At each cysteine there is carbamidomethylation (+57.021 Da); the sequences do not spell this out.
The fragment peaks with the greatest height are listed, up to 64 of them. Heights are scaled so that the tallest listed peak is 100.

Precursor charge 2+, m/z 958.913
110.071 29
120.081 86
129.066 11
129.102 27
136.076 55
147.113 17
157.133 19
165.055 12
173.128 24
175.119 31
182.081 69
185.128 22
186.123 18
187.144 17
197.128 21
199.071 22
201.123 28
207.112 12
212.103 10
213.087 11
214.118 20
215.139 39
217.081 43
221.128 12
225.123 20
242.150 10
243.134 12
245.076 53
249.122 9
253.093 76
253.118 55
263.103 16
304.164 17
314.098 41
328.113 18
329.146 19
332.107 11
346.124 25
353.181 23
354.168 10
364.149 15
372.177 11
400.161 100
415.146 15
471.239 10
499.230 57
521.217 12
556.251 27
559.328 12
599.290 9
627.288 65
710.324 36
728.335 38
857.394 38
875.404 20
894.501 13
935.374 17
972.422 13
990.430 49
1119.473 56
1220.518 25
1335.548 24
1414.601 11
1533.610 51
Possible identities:
1. DHFVGATFDETDESIAY (0.99)
Mods: none | Calculated mass: 1915.8112 Da | Bonds covered: 13 of 16 | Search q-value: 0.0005 | Measured neutral mass: 1915.811 Da | Residues the ladder does not order: D1-H2, E13-I15
Fragment ions: 110.071 (imm(H)) | 120.081 (imm(F)) | 129.066 (GA internal) | 136.076 (imm(Y)) | 157.133 (IA-CO internal) | 173.128 (SI-CO internal) | 182.081 (y1) | 185.128 (IA internal) | 199.071 (TD-H2O internal) | 201.123 (SI internal) | 217.081 (TD internal) | 221.128 (TF-CO internal) | 245.076 (DE internal) | 249.122 (TF internal) | 253.093 (b2) | 253.118 (y2) | 263.103 (FD internal) | 304.164 (FVG internal) | 314.098 (DES-H2O internal) | 328.113 (DET-H2O internal) | 332.107 (DES internal) | 346.124 (DET internal) | 364.149 (TFD internal) | 400.161 (b3) | 499.230 (b4) | 556.251 (b5) | 599.290 (a6) | 627.288 (b6) | 710.324 (b7-H2O) | 728.335 (b7) | 857.394 (b8-H2O) | 875.404 (b8) | 972.422 (b9-H2O) | 990.430 (b9) | 1119.473 (b10) | 1220.518 (b11) | 1335.548 (b12) | 1533.610 (b14-H2O)

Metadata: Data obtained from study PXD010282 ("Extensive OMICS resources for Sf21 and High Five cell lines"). Organisms in this study: Spodoptera frugiperda and Trichoplusia ni. Conditions of this sample: strain: Sf21; material: cells; extract: tryptic peptides, high pH reversed-phase prefractionated; method: MaxQuant Andromeda peak list, HCD FTMS. The enzyme used for digestion was trypsin. The software merged each recognised isotope cluster into one peak at charge 1.